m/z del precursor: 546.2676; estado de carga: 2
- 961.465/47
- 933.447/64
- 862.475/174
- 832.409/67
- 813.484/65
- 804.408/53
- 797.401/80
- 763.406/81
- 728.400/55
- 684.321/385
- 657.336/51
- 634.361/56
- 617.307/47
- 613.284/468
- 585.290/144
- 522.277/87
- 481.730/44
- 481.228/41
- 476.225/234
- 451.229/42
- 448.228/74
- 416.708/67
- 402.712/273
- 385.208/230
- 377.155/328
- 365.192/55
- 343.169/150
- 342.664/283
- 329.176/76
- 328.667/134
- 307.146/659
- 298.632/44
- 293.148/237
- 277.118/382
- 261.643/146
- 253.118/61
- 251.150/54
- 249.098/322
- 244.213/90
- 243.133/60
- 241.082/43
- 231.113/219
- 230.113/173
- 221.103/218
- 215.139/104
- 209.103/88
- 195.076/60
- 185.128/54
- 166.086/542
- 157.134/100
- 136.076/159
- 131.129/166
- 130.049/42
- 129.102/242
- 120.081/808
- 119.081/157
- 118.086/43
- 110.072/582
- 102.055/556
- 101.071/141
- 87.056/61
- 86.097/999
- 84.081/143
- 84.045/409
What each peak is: immonium L/I = 86.097, immonium F = 120.081, b5^2 = 307.146, immonium H = 110.072, immonium E = 102.055, y1 = 166.086, b5 = 613.284, a1 = 84.045, b6 = 684.321, y2-18 = 277.118, b3 = 377.155, b2 = 249.098, b6^2 = 342.664, b4 = 476.225, a2 = 221.103, a5 = 585.290, immonium Q = 101.071, int IE-28 = 215.139, int AI-28 = 157.134, int HA = 209.103, b7 = 797.401, a4 = 448.228, int IE = 243.133, int HQV = 365.192, int AI = 185.128, b5-17^2 = 298.632, int HAIE = 451.229
Top candidate: [Gln->pyro-Glu]-QHQVHAIEF
Estimated confidence: 99%
Chemical formula: C50H70N14O14
Monoisotopic mass: 1090.5196 Da
Intensity explained: 67%
Cleavages seen: 7 of 8
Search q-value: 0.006
Protein: E3 ubiquitin-protein ligase TRIM23 (TRIM23, P36406)
Position in protein: 180-188
Species: Homo sapiens
Measured neutral mass: 1090.521 Da

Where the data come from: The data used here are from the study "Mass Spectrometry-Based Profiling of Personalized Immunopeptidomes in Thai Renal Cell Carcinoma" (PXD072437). The biological source of the sample is Homo sapiens. Conditions of this sample: material: kidney tumour tissue; clinical group: renal cell carcinoma; extract: HLA class I immunopeptides (W6/32 immunoprecipitation); fraction: 3. The peptides under study were measured in the absence of a protease digestion step. For these measurements the instrument was Q Exactive HF.